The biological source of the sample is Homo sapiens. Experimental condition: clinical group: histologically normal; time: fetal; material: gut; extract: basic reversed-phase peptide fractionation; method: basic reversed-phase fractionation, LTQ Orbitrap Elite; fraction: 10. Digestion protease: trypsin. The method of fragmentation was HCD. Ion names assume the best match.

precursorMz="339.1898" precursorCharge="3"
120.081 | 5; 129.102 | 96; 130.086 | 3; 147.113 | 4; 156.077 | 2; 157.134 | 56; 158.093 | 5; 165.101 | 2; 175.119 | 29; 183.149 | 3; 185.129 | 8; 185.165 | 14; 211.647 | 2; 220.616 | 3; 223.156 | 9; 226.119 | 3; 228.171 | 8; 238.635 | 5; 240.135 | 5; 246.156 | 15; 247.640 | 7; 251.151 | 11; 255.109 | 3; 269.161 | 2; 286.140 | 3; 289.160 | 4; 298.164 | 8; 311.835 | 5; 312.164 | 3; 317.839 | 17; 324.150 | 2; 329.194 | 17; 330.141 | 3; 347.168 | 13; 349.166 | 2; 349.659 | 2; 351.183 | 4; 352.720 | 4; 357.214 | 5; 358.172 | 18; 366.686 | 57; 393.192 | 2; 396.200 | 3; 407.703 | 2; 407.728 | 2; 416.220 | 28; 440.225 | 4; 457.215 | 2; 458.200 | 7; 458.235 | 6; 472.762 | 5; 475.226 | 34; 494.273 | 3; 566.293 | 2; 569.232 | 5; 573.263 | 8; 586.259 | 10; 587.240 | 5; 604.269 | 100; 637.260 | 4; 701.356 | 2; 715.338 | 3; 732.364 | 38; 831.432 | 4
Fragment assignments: 157.134 -> a2; 158.093 -> y1-NH3; 175.119 -> y1; 185.129 -> b2; 228.171 -> internal-VK; 330.141 -> y3-NH3; 347.168 -> y3; 357.214 -> internal-VKE; 358.172 -> y6-NH3++; 366.686 -> y6++; 407.703 -> y7-NH3++; 416.220 -> y7++; 457.215 -> y4-H2O; 458.200 -> y4-NH3; 472.762 -> y8++; 475.226 -> y4; 586.259 -> y5-H2O; 587.240 -> y5-NH3; 604.269 -> y5; 715.338 -> y6-NH3; 732.364 -> y6; 831.432 -> y7
Sequence: ALVKEQGDR [0.99]
Mods: none | Elemental formula: C42H74N14O15 | Calculated monoisotopic mass: 1014.5458 Da | Mass error: +1.7 ppm | Backbone bonds with an ion: 7 of 8 | Source protein: Coronin-1B (CORO1B, Q9BR76) | Precursor neutral mass: 1014.548 Da